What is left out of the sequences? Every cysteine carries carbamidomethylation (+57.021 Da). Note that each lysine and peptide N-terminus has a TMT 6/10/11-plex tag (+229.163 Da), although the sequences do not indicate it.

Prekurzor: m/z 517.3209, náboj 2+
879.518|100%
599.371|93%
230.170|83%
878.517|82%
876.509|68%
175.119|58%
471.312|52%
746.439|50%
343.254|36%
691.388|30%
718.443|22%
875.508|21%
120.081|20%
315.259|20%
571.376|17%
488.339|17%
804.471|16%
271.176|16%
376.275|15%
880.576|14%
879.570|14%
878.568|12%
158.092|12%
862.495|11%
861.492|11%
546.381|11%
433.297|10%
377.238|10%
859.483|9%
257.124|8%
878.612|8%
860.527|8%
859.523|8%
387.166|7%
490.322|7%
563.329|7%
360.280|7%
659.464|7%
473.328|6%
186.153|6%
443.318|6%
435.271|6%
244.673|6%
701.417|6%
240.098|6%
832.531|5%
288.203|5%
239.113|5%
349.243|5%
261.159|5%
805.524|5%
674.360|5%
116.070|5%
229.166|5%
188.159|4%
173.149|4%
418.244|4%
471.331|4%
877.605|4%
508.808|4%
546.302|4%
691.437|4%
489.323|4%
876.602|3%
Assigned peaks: {"y1": 175.119, "y2": 288.203, "y3": 435.271, "y4": 563.329, "y6": 691.388, "b1": 343.254, "b3": 471.312, "b4": 599.371, "b5": 746.439, "b6": 859.523, "y1-17": 158.092, "y2-17": 271.176, "y3-17": 418.244, "y4-17": 546.302, "y6-17": 674.360, "a1": 315.259, "a3": 443.318, "a4": 571.376, "a5": 718.443, "p-17^2+": 508.808, "int(GAQ)": 257.124, "immonium F": 120.081, "tag ion": 230.170, "b6 13C": 860.527}
Sequence: LGAQFLR (98%)
PTMs: only the fixed ones; Chemical formula: C45[13C]4H81N12[15N]O11; Calculated monoisotopic mass: 1032.6283 Da; Mass error: -1.0 ppm; Intensity explained: 51%; Cleavages seen: 5 of 6; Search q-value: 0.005; From protein: MANSC domain containing 4 (MANSC4, G3MZR6); Protein's organism: Bos taurus; Residues whose order the peaks leave open: G2-A3

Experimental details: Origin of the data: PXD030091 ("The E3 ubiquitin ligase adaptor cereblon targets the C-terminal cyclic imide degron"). Species in the dataset: Homo sapiens and Bos taurus. Sample conditions: strain: MM.1S; material: cells. The protease here was trypsin. Tandem mass spectra were obtained on Orbitrap Fusion Lumos by means of HCD fragmentation.